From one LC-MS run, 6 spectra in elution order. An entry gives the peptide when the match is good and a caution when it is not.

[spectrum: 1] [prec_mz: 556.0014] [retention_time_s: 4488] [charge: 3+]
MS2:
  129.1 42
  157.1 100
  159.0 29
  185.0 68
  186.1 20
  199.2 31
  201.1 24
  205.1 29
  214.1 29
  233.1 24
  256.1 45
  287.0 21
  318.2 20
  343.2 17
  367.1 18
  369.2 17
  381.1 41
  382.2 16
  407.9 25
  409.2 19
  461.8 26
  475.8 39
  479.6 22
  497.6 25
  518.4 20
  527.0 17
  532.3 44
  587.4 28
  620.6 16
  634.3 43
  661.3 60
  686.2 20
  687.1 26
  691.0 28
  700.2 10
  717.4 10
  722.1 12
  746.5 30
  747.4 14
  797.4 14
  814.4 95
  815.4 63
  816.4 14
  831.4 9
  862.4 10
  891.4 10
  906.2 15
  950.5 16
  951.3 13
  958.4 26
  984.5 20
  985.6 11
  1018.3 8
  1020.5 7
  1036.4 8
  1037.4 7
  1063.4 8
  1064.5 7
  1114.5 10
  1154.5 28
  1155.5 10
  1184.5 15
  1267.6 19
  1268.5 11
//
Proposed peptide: AIAIIAEGIPEALTRK
Estimated confidence: good, 90%
Calculated monoisotopic mass: 1664.9825 Da; Intensity explained: 36%
Peak annotations: 717.4 is y_6; 814.4 is y_7; 407.9 is y_7^2; 984.5 is y_9; 1184.5 is y_11; 532.3 is y_15^3; 185.0 is b_2; 256.1 is b_3; 369.2 is b_4; 129.1 is y_1-18; 797.4 is y_7-17; 157.1 is a_2; 815.4 is y_7 13C; 985.6 is y_9 13C

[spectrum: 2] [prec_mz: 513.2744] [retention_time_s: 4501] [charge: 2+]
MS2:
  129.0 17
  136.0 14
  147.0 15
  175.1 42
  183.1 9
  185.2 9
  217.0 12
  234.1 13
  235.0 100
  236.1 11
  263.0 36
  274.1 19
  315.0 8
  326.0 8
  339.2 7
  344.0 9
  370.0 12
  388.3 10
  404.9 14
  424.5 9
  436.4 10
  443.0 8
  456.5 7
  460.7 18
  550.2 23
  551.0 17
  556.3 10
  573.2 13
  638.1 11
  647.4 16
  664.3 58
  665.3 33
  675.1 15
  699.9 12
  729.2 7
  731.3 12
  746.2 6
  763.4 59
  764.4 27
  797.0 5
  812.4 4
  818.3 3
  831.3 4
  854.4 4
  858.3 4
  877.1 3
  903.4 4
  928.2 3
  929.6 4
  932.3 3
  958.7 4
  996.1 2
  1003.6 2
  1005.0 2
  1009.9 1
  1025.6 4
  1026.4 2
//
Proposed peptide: DFVNYLVR
Estimated confidence: good, 85%
Calculated monoisotopic mass: 1024.5342 Da; Intensity explained: 55%
Peak annotations: 175.1 is y_1; 274.1 is y_2; 550.2 is y_4; 664.3 is y_5; 763.4 is y_6; 263.0 is b_2; 647.4 is y_5-17; 344.0 is b_3-18; 235.0 is a_2; 136.0 is imm(Y); 665.3 is y_5 13C; 764.4 is y_6 13C

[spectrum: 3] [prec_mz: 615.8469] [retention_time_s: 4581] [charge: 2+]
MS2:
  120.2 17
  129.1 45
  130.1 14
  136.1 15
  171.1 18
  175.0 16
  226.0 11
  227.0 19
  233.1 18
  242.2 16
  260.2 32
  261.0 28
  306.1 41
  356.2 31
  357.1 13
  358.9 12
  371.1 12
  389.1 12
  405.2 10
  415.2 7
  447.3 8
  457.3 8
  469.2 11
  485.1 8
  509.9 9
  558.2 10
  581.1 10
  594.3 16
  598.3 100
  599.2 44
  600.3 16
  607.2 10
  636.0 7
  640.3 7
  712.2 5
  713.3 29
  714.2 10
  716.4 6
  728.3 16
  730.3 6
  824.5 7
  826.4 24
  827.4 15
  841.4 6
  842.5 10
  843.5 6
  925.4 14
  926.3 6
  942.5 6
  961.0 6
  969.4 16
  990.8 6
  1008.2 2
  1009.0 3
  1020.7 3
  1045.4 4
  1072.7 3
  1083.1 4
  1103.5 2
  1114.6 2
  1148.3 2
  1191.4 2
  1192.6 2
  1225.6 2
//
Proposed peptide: no peptide assigned

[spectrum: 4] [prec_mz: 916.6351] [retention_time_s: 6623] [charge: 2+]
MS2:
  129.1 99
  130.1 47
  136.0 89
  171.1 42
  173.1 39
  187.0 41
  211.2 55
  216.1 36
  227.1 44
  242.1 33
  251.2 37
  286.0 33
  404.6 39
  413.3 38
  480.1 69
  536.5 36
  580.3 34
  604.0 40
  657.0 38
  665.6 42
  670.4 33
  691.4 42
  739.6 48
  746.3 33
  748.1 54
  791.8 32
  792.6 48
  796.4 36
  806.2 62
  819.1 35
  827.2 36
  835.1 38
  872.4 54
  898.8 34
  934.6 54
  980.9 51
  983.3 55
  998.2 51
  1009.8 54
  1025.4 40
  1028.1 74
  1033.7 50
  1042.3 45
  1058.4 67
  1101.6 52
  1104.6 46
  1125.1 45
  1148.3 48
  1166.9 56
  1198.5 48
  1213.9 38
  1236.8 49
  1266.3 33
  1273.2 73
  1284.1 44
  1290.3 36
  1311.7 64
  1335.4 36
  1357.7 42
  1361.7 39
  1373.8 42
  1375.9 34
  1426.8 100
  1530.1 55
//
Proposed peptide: not identified

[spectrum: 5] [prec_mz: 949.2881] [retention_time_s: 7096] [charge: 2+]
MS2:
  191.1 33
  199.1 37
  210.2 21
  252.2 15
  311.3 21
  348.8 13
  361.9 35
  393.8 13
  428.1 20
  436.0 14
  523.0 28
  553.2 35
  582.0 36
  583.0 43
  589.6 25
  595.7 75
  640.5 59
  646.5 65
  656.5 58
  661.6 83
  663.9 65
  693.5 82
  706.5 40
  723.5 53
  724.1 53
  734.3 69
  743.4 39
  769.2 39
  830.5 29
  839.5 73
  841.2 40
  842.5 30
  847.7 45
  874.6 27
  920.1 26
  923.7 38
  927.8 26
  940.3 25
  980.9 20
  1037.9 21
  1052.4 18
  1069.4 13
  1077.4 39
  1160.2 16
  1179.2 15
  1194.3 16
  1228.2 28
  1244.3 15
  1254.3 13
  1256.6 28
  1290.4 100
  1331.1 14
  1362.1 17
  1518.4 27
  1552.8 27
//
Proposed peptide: none found

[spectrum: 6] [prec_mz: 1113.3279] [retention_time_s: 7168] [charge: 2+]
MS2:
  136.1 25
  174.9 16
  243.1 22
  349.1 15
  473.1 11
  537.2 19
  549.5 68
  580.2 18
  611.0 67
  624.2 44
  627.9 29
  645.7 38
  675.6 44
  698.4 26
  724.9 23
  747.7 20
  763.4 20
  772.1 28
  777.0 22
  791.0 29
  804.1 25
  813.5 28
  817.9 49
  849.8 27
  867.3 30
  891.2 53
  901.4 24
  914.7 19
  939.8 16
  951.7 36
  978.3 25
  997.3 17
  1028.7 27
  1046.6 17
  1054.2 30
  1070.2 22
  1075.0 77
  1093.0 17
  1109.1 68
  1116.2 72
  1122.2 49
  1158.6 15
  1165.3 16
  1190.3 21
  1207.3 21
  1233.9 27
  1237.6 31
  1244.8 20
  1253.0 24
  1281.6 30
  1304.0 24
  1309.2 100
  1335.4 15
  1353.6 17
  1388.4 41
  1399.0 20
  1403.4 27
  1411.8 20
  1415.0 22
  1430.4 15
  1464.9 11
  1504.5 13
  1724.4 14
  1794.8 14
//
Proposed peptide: none found

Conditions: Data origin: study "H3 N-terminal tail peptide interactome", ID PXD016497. Biological source: Xenopus laevis. The study asks why the histone variant H3.3, and in particular its serine 31, is required for Xenopus gastrulation. Biotinylated H3.3 N-terminal tail peptides (wild type, S31A, phospho-mimic S31D) were used as baits in pull-downs from interphase or mitotic Xenopus egg extracts to identify proteins attracted or repelled by the S31 change. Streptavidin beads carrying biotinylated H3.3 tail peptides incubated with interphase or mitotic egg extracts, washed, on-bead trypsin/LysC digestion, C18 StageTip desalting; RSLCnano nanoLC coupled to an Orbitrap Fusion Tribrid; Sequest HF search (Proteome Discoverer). Sample conditions: material: egg extract; extract: biotinylated H3.3 N-terminal tail peptide pull-down, streptavidin beads. Protein digestion was performed with trypsin. The data were collected using HCD fragmentation. Expect fragment mass errors of up to 0.5 m/z.